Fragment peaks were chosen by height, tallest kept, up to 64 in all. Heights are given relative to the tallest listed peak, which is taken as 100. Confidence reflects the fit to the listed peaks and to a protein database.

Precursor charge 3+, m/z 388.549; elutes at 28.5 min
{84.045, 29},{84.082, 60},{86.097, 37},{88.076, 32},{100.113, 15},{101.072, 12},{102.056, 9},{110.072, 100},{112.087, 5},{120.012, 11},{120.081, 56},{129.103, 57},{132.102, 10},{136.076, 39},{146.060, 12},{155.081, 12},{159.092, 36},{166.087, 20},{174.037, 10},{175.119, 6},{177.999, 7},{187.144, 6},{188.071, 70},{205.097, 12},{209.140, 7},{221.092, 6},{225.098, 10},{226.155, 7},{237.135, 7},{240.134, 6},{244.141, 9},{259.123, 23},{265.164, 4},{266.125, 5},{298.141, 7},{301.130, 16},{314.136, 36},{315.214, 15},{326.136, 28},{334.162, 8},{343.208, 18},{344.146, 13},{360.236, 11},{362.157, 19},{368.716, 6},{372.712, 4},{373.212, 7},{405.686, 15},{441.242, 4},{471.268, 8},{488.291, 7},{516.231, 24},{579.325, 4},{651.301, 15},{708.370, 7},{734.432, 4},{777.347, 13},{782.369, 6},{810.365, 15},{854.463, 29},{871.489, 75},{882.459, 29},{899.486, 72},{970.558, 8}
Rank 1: RSVQKYHVF 98%
Mods: none | Theoretical neutral mass: 1162.6247 Da | Bonds covered: 5 of 8 | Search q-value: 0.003 | Protein match: Probable ATP-dependent RNA helicase DDX60 (DDX60, Q8IY21) | Organism: Homo sapiens | Measured neutral mass: 1162.625 Da | Order not fixed by the main ion series: R1-S2, K5-H7
Labelled peaks:
mz,ion
166.09,y1
244.14,b2
343.21,b3
471.27,b4
899.49,b7
372.71,b6-H2O++
882.46,b7-NH3
441.24,b7-H2O++
315.21,a3
871.49,a7
84.05,imm(Q-NH3)
84.08,imm(K-NH3)
101.07,imm(Q)
110.07,imm(H)
112.09,imm(R-NH3)
120.08,imm(F)
136.08,imm(Y)

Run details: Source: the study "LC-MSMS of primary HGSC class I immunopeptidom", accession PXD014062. Sample species: Homo sapiens. Which protease was used? None; the peptides were measured undigested. The data come from Q Exactive HF.